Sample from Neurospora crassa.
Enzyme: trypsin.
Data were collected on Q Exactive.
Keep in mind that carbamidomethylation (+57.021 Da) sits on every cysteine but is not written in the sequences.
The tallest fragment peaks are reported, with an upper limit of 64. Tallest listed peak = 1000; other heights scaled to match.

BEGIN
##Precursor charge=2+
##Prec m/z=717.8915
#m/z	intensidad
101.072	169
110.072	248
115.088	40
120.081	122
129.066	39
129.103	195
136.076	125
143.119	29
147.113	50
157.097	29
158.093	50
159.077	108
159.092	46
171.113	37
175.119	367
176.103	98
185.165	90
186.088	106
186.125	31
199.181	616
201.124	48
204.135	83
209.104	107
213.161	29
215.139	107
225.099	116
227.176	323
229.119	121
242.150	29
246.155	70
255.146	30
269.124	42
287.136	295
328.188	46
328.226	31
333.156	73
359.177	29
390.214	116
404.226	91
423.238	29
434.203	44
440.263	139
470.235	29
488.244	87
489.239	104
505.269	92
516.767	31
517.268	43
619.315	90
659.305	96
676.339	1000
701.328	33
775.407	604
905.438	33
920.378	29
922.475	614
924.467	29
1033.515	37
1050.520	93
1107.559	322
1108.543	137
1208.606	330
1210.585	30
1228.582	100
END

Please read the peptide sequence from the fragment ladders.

Neutral mass 1433.768 Da (precursor m/z 717.8915, 2+).

Beginning at water plus a proton (19.018), read the y ions from the C-terminus:
y1 175.119: +156.101 = R
y2 246.155: +71.036 = A
y4 404.226: +158.071 = a gap that fits A + S, or G + T (order open)
y5 505.269: +101.043 = T
y6 619.315: +114.046 = N
y7 676.339: +57.024 = G
y8 775.407: +99.068 = V
y9 922.475: +147.068 = F
y11 1107.559: +185.084 = a gap that fits A + N, or G + Q (order open)
y12 1208.606: +101.047 = T
Mass difference, last y ion to MH+: 226.17 = perhaps L/I + L/I

b-ion series, N-terminus onward, starting at 1.007 (a proton):
b2 227.176: +226.169 = perhaps L/I + L/I
b3 328.226: +101.050 = T

Reading, N- to C-terminus: <226.169>T<185.084>FVGNT<158.071>AR (unresolved stretches are given as masses).

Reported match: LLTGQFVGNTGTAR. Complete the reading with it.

- LL: calculated 226.168, observed 226.169
- GQ: calculated 185.080, observed 185.084
- GT: calculated 158.069, observed 158.071
Calculated mass 1433.763 Da; observed 1433.768 Da.

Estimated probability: 99%
Peak identities: 101.07 Imm-Q, 120.08 Imm-F, 129.10 VG-CO internal, 157.10 VG internal, 158.09 y1-NH3, 159.08 TG internal, 175.12 y1, 186.09 GQ internal, 199.18 a2, 215.14 LT internal, 227.18 b2, 246.16 y2, 269.12 TGQ-H2O internal, 287.14 TGQ internal, 328.23 b3, 333.16 GQF internal, 404.23 y4, 434.20 TGQF internal, 488.24 y5-NH3, 505.27 y5, 516.77 y10-H2O++, 619.32 y6, 659.31 y7-NH3, 676.34 y7, 775.41 y8, 922.48 y9, 1033.52 y10-NH3, 1107.56 y11, 1208.61 y12